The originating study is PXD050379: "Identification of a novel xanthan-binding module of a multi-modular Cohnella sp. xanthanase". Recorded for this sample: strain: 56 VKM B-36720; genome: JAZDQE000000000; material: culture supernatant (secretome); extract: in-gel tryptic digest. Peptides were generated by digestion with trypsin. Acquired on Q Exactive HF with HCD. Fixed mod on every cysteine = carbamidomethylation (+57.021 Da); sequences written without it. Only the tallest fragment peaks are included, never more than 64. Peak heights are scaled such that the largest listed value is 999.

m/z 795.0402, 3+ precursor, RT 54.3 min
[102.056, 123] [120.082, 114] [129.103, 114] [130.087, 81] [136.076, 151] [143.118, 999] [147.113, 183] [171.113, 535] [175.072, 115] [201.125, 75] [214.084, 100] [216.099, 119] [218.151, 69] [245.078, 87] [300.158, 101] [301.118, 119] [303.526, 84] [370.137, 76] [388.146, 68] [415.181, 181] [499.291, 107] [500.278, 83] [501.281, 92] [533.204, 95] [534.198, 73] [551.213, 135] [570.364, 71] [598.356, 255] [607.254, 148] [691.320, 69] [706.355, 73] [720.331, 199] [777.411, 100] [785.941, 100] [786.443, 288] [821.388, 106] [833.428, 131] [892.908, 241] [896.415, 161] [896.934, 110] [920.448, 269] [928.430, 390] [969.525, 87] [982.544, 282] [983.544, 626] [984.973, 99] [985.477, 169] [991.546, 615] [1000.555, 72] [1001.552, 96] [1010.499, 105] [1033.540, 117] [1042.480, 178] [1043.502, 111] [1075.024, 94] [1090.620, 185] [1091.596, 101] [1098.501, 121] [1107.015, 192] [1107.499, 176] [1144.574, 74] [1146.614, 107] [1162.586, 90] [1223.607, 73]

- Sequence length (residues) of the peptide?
  20 residues in total.

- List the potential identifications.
  #1 GIEDIANM(ox)YHYNIILCNADK 99%

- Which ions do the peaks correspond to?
  102.056	immonium E
129.103	y1-H2O
130.087	y1-NH3
136.076	immonium Y
143.118	a2
147.113	y1
171.113	b2
300.158	b3
301.118	int. NAD
415.181	b4
607.254	y5
720.331	y6
833.428	y7
892.908	y14(2+)
928.430	y15(2+)
984.973	y16(2+)
985.477	y16(2+) isotope
1042.480	y17(2+)
1043.502	y9-NH3
1098.501	y18-NH3(2+)
1107.015	y18(2+)
1223.607	y10

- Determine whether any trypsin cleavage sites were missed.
  Missed sites: 0.